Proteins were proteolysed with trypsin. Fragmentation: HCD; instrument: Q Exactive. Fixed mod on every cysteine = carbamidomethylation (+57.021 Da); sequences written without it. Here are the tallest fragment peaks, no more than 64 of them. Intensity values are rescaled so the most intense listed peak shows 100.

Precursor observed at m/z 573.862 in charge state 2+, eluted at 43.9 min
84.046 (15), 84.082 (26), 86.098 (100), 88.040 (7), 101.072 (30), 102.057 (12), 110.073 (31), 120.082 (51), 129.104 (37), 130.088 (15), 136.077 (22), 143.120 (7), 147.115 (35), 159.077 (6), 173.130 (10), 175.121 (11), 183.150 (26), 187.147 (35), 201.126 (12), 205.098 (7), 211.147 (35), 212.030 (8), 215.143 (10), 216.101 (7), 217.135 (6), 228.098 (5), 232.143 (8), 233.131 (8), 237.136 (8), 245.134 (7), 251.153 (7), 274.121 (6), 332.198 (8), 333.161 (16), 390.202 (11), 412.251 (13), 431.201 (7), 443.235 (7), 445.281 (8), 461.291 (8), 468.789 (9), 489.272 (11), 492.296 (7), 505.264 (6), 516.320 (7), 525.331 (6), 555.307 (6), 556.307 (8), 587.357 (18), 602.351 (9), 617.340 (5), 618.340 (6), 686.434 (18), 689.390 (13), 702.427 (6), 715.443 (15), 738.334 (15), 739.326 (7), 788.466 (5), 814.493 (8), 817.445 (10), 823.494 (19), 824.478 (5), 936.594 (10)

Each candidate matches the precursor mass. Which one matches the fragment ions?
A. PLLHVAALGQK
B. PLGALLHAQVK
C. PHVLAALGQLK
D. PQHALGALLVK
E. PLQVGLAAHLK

Which one? A, PLLHVAALGQK.

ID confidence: 0.99
Ion assignments:
  84.046 imm Q-17
  84.082 imm K-17
  86.098 imm L/I
  101.072 imm Q
  110.073 imm H
  129.104 y1-18
  130.088 y1-17
  147.115 y1
  183.150 a2
  211.147 b2
  332.198 y3
  412.251 y8(2+)
  445.281 y4
  461.291 b4
  468.789 y9(2+)
  492.296 b10-17(2+)
  516.320 y5
  525.331 y10(2+)
  587.357 y6
  686.434 y7
  702.427 b7
  823.494 y8